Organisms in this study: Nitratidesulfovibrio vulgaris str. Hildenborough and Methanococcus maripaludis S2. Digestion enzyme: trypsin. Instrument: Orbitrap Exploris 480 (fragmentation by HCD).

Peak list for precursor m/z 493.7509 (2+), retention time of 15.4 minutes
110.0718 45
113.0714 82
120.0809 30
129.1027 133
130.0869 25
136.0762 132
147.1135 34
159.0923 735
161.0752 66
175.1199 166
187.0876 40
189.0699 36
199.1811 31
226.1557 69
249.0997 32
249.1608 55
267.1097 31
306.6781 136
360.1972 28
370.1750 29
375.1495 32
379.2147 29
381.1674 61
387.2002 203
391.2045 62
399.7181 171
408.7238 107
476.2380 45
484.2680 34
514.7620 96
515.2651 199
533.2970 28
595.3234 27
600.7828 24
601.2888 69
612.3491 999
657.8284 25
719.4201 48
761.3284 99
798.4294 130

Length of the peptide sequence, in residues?
The peptide has 8 residues.

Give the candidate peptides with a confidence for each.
{"GMWPKPDR": "98%"}

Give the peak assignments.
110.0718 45 ?
113.0714 82 ?
120.0809 30 ?
129.1027 133 ?
130.0869 25 ?
136.0762 132 ?
147.1135 34 ?
159.0923 735 W immonium
161.0752 66 a2
175.1199 166 y1
187.0876 40 ?
189.0699 36 b2
199.1811 31 ?
226.1557 69 internal PK
249.0997 32 ?
249.1608 55 ?
267.1097 31 ?
306.6781 136 y5(2+)
360.1972 28 ?
370.1750 29 y3-NH3
375.1495 32 b3
379.2147 29 ?
381.1674 61 ?
387.2002 203 y3
391.2045 62 y6-NH3(2+)
399.7181 171 y6(2+)
408.7238 107 ?
476.2380 45 ?
484.2680 34 ?
514.7620 96 ?
515.2651 199 ?
533.2970 28 ?
595.3234 27 y5-NH3
600.7828 24 ?
601.2888 69 ?
612.3491 999 y5
657.8284 25 ?
719.4201 48 ?
761.3284 99 ?
798.4294 130 y6

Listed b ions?
b2 and b3.

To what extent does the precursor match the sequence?
Theoretical m/z = 493.7475, thus error = +7.0 ppm.

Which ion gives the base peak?
m/z 612.3491, ion y5, the last 5 residues (PKPDR), charge 1+.

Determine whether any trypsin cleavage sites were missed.
No, none.